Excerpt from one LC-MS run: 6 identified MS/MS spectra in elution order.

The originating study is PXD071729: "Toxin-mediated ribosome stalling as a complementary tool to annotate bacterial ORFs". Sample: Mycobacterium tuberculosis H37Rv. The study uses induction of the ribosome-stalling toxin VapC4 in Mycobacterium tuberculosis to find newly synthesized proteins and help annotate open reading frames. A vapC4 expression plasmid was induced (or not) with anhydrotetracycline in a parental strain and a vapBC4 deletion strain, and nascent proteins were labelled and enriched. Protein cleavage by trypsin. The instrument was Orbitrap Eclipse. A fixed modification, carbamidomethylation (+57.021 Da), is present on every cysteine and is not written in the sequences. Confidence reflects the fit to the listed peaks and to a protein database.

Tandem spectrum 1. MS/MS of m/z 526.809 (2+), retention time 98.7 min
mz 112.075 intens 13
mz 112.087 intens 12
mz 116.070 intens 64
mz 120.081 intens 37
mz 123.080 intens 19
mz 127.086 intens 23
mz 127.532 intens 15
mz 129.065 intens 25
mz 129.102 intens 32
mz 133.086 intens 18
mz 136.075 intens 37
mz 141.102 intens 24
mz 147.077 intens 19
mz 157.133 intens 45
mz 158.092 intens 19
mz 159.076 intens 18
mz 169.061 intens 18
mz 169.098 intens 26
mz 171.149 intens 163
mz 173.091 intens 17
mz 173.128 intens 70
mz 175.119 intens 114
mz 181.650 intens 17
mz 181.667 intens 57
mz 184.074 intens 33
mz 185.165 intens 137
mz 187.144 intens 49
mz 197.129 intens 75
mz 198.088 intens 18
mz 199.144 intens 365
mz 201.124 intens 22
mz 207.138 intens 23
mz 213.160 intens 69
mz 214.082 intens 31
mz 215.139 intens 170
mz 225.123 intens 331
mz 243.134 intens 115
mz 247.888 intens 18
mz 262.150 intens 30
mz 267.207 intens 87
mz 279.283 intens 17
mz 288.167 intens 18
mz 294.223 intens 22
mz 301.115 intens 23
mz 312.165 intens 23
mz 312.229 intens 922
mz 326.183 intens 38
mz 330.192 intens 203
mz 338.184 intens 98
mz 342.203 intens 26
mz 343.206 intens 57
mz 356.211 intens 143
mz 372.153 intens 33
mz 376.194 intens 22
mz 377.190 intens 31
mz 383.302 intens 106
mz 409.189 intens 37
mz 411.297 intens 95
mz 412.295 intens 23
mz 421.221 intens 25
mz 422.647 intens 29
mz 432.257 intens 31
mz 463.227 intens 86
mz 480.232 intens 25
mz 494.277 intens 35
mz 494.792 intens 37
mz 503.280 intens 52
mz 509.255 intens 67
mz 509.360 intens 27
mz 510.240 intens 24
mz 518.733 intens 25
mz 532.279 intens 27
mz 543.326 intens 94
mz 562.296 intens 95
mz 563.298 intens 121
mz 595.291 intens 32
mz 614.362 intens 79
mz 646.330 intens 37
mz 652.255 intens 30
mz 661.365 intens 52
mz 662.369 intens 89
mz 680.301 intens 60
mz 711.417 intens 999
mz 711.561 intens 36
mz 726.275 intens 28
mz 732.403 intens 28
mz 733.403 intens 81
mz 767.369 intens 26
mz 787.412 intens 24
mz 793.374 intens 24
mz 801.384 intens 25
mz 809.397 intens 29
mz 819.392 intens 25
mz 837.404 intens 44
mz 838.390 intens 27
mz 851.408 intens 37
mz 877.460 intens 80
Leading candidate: [Acetyl]-SLVPASLPAR (prob. 0.99)
Mods: acetylation on the N-terminus; Matched intensity: 31%; Order taken from the database: S1-L2, S6-L7, P8-A9
Fragment matches:
711.417	y7
225.123	b2-H2O
215.139	a2
356.211	y7++
243.134	b2
175.119	y1
543.326	y5
614.362	y6
343.206	y3
326.183	y3-NH3
342.203	b3
158.092	y1-NH3
112.087	immonium R-NH3

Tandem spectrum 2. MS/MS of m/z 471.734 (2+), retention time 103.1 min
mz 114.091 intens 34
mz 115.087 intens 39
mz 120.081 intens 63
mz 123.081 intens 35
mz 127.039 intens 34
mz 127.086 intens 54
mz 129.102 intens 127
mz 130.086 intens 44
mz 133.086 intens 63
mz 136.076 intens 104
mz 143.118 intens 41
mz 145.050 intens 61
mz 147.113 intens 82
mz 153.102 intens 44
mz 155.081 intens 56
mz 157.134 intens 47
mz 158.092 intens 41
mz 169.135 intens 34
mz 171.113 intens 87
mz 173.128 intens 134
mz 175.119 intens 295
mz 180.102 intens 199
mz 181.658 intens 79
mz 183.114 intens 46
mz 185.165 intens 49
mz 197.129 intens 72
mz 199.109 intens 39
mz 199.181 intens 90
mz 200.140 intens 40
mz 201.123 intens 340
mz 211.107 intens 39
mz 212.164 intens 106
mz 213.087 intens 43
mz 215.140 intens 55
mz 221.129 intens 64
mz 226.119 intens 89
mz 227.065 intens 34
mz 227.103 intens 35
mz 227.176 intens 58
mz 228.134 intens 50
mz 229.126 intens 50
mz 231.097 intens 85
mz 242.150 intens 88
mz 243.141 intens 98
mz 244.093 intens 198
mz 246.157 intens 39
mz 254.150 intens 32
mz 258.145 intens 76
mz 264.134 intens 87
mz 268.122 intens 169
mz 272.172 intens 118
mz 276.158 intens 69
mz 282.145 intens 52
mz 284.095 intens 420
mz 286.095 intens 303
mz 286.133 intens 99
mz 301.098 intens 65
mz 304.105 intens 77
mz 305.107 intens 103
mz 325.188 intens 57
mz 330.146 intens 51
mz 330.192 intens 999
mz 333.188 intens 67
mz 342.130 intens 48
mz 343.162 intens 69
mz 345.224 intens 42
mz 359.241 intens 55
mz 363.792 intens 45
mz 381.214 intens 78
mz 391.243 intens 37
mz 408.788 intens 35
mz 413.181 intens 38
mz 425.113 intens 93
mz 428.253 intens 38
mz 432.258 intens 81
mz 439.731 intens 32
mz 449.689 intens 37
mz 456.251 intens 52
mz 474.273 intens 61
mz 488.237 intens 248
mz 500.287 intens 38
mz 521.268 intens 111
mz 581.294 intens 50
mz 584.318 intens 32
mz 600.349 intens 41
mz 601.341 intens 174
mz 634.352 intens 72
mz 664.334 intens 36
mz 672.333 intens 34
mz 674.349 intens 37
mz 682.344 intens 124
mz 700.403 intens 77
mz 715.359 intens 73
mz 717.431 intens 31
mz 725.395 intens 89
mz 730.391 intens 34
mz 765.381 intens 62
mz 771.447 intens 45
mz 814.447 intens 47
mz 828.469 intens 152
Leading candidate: LM[Oxidation]TAEFSK (prob. 0.90)
Mods: oxidation on M2; Matched intensity: 9%; Order taken from the database: L1-M2, A4-E5, F6-S7
Fragment matches:
129.102	y1-H2O
682.344	y6
147.113	y1
381.214	y3
197.129	b2-CH4SO
120.081	immonium F
765.381	y7-CH4SO
282.145	y5-H2O++
581.294	y5
130.086	y1-NH3
664.334	y6-H2O
439.731	p-CH4SO++

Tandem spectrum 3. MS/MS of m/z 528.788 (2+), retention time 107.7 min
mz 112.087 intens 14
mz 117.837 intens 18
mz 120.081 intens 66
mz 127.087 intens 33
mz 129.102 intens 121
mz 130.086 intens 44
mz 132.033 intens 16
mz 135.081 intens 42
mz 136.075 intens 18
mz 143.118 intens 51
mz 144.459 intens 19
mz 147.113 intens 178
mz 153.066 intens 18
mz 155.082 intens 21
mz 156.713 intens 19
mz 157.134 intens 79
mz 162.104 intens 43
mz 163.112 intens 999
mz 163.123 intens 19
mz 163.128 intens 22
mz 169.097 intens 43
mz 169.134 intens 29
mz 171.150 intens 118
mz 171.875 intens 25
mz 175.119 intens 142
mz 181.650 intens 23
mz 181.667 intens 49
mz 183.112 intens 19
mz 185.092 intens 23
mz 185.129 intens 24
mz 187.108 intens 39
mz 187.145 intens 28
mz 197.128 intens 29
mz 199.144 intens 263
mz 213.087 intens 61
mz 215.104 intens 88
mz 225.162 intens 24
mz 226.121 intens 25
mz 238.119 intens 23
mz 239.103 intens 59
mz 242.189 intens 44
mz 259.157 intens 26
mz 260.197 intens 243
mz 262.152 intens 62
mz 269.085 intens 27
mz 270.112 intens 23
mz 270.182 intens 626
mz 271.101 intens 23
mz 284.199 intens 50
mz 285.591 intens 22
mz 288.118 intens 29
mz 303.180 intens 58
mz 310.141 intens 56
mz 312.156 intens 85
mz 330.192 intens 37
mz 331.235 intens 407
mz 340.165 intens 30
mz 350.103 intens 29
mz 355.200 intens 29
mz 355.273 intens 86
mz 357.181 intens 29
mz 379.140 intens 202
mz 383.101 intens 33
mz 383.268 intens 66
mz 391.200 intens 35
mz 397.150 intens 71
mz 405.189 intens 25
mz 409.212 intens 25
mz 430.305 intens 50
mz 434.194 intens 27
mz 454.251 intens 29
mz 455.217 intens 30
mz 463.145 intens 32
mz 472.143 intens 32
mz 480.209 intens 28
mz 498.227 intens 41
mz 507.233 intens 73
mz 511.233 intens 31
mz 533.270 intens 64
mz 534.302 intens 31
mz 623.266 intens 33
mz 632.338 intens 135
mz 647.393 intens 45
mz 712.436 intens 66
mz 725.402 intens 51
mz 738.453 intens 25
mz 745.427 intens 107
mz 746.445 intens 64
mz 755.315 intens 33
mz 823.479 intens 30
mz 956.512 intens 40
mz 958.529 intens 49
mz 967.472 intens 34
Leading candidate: DPVIVVSGDR (prob. 0.90)
Mods: none; Matched intensity: 9%; Order taken from the database: D1-P2, V6-D9
Fragment matches:
175.119	y1
632.338	y6
745.427	y7
312.156	b3
533.270	y5
213.087	b2
185.092	a2
112.087	immonium R-NH3

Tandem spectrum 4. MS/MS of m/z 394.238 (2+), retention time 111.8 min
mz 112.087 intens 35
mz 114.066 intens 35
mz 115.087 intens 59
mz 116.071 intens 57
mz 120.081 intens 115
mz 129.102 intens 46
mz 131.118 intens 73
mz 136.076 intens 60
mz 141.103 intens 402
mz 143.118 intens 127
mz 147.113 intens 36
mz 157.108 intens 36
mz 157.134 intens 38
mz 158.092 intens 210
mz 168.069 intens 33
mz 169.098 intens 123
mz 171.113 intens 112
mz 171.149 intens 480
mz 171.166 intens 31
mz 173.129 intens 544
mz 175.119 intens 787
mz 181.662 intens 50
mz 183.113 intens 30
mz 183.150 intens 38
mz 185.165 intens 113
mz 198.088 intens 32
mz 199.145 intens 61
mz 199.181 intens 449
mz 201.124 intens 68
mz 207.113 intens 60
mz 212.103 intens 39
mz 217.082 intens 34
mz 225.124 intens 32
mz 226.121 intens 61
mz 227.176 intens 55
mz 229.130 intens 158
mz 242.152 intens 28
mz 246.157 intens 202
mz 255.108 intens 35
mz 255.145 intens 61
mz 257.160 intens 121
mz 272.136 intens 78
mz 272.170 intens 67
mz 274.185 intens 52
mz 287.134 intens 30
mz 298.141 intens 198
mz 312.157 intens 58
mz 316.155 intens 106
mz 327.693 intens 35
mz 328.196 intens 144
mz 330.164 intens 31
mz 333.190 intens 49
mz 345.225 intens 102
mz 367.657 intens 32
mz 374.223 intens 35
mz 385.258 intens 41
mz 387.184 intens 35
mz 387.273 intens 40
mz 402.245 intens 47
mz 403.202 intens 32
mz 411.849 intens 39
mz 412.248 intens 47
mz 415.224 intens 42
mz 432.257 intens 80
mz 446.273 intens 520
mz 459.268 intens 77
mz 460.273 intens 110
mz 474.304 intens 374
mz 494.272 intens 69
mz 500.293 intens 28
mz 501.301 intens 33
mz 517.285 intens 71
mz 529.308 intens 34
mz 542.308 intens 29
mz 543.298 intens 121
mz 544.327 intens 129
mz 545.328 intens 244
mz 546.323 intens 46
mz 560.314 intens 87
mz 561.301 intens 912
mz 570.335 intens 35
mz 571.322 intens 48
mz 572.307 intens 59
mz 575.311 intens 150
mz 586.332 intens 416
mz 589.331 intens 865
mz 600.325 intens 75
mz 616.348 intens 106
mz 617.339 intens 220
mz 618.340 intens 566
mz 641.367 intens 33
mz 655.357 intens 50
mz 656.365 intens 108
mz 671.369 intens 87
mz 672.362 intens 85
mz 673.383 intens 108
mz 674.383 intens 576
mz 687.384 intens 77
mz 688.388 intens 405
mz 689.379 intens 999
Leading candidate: ILDTVAR (prob. 0.99)
Mods: none; Matched intensity: 29%; Order taken from the database: none
Fragment matches:
561.301	y5
175.119	y1
674.383	y6
446.273	y4
199.181	a2
158.092	y1-NH3
246.157	y2
229.130	y2-NH3
328.196	y3-NH3
345.225	y3
312.157	int. LDT-H2O
227.176	b2
157.108	y1-H2O
112.087	immonium R-NH3
330.164	int. LDT

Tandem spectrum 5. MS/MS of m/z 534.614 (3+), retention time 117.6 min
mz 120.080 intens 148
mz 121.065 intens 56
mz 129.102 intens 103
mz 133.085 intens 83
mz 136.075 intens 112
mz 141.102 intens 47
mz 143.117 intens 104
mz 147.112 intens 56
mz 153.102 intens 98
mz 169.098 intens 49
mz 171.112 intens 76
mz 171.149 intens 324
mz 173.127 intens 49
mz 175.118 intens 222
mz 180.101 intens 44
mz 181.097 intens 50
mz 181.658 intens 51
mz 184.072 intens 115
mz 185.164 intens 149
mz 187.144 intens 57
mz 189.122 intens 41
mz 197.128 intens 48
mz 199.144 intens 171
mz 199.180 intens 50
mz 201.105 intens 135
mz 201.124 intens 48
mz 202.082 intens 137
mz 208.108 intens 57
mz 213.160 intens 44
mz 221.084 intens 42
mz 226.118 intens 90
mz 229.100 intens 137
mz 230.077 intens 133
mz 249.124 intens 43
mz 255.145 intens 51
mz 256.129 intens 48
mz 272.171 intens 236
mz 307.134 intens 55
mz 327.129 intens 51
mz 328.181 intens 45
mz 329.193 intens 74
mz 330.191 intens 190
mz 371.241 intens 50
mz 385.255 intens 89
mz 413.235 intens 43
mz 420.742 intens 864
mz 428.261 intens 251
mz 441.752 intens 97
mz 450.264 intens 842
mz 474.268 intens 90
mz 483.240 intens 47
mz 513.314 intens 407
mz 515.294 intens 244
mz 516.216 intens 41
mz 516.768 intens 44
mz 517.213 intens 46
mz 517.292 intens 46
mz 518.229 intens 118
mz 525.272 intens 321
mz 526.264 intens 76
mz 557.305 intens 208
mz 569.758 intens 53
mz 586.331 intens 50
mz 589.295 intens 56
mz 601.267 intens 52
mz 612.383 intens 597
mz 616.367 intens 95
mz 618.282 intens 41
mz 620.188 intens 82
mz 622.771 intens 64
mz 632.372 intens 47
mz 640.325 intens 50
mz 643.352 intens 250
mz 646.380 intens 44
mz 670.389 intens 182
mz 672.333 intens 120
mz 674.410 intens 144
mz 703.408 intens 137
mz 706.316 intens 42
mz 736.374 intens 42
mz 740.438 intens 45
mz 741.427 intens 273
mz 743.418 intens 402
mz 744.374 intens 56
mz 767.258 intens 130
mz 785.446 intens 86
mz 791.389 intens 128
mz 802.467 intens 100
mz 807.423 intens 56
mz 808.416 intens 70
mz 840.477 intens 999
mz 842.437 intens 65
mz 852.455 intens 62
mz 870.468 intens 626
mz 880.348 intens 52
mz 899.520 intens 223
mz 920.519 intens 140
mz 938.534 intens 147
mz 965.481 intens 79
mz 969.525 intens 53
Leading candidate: VLPASFDTQGAGSVPR (prob. 0.90)
Mods: none; Matched intensity: 10%; Order taken from the database: V1-L2, P3-Q9, G12-S13
Fragment matches:
643.352	y7
515.294	y5
272.171	y2
175.118	y1
185.164	a2
120.080	immonium F
255.145	y2-NH3
371.241	y3
586.331	y6
213.160	b2
Probably mixed in: VVEALEGPVR, 2+, precursor 534.81. Ions: b2 199.144, y4 428.261, y5 557.305, y6 670.389, y7 741.427, y8 870.468

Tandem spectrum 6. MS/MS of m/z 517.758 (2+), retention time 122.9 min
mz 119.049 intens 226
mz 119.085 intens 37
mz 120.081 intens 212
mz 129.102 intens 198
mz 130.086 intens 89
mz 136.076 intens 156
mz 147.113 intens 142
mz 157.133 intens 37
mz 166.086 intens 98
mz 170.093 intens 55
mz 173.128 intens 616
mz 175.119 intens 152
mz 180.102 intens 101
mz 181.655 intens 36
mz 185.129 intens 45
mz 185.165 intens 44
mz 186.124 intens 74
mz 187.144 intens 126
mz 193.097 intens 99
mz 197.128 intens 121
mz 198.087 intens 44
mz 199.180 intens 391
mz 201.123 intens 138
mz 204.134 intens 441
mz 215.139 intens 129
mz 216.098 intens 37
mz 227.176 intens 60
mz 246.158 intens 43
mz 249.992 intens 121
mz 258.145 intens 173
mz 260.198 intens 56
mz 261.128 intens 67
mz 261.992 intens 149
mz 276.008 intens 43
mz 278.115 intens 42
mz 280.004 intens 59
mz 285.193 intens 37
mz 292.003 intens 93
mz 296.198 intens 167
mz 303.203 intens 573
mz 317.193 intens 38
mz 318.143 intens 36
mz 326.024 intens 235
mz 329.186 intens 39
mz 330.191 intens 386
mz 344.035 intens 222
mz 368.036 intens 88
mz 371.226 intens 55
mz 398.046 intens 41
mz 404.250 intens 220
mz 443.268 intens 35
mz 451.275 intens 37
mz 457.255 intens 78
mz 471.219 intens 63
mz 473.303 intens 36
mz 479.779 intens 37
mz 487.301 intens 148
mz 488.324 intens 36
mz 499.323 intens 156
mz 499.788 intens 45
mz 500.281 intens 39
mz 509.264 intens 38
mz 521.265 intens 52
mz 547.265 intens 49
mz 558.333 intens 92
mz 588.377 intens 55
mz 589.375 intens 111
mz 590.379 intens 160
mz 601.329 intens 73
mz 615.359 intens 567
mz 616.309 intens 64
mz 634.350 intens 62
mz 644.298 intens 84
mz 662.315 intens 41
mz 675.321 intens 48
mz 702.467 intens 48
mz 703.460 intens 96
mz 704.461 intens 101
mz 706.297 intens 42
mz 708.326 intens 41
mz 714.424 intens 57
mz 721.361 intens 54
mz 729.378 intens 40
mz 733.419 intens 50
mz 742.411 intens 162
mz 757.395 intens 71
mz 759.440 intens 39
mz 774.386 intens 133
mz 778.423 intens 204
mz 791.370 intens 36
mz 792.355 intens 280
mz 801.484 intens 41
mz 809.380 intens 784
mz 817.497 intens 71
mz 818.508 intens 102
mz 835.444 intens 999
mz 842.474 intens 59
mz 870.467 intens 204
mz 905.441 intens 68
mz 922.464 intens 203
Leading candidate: IM[Oxidation]VQAWDR (prob. 0.90)
Mods: oxidation on M2; Matched intensity: 6%; Order taken from the database: I1-M2, A5-D7
Fragment matches:
296.198	b3-CH4SO
175.119	y1
774.386	y6
197.128	b2-CH4SO
261.128	b2
471.219	b4-NH3
547.265	y4
675.321	y5
Probably mixed in: SLGYGAGLAAR, 2+, precursor 518.28. Ions: b2 201.123, y2 246.158, b3 258.145, y3 317.193, y5 487.301, y6 558.333, y7 615.359, y8 778.423, y9 835.444